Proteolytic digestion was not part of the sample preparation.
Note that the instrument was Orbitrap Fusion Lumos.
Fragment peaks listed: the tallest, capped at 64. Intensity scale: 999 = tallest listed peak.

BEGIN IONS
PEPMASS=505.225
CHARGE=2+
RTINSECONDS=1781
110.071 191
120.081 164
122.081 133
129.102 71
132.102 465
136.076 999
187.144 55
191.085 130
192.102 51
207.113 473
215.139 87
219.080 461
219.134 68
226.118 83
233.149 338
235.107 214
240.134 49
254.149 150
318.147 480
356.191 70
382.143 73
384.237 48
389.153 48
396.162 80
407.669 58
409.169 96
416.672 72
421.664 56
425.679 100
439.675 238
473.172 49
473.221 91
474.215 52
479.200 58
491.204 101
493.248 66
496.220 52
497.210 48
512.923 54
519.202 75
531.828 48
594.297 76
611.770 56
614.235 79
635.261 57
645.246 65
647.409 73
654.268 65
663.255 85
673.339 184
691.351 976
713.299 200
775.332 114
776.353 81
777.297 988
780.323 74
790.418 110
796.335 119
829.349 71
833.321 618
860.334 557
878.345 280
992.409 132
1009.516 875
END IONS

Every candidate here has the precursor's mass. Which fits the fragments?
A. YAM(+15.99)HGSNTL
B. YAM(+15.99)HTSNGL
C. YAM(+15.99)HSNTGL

Answer: A
b and y ions matched in the spectrum: 11 for A, 7 for B and 7 for C.

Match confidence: near certain
Labelled peaks: 110.071 (immonium H), 132.102 (y1), 136.076 (immonium Y), 191.085 (internal-AM(+15.99)-CO), 207.113 (a2), 215.139 (y2-H2O), 219.080 (internal-AM(+15.99)), 233.149 (y2), 235.107 (b2), 382.143 (b3), 389.153 (b7²⁺), 396.162 (internal-HGSN), 439.675 (b8²⁺), 473.221 (prec-CH4SO²⁺), 474.215 (y5-NH3), 491.204 (a4), 496.220 (prec-H2O²⁺), 519.202 (b4), 635.261 (a6), 645.246 (b6-H2O), 663.255 (b6), 713.299 (b7-CH4SO), 775.332 (y7), 777.297 (b7), 829.349 (y8-NH3), 860.334 (b8-H2O), 878.345 (b8)